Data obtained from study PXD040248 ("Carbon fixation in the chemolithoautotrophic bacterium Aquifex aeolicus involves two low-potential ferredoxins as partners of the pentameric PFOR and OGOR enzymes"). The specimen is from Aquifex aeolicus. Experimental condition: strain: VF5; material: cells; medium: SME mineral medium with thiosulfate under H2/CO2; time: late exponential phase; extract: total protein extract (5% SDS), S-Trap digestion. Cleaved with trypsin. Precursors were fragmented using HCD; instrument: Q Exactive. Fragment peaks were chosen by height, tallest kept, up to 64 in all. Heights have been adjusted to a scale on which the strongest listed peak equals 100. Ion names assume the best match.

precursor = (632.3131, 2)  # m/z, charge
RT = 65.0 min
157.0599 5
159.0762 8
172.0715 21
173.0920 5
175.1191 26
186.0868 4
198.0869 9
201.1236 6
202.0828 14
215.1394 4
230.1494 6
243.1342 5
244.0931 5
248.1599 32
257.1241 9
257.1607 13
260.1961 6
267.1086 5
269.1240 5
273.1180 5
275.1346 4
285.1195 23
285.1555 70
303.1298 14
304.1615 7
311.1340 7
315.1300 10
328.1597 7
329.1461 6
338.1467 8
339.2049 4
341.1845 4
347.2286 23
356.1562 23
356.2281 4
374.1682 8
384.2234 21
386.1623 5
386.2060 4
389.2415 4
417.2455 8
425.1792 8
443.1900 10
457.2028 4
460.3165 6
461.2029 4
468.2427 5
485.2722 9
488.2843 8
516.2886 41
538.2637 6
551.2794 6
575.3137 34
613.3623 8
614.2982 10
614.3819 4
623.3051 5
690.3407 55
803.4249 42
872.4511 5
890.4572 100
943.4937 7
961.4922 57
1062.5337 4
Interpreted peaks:
m/z 175.1191: y1
m/z 304.1615: y2
m/z 417.2455: y3
m/z 488.2843: y4
m/z 575.3137: y5
m/z 690.3407: y6
m/z 803.4249: y7
m/z 890.4572: y8
m/z 961.4922: y9
m/z 1062.5337: y10
m/z 202.0828: b3
m/z 303.1298: b4
m/z 374.1682: b5
m/z 461.2029: b6
m/z 872.4511: y8-H2O
m/z 551.2794: y11-H2O++
m/z 285.1195: b4-H2O
m/z 356.1562: b5-H2O
m/z 443.1900: b6-H2O
m/z 275.1346: a4
m/z 623.3051: precursor-H2O++
m/z 159.0762: int(GT)
m/z 173.0920: int(TA)
m/z 201.1236: int(SL)
m/z 215.1394: int(IE-CO)
m/z 243.1342: int(IE)
Match: SGGTASLDSAIER [0.99]
PTMs: none
Calculated mass: 1262.6103 Da
Explained intensity: 54%
Bond coverage: 10 of 12
Source protein: Ferredoxin oxidoreductase gamma subunit (forG1, O67256)
Position in protein: 183-195
Protein's organism: Aquifex aeolicus
Termini: one end was not made by the enzyme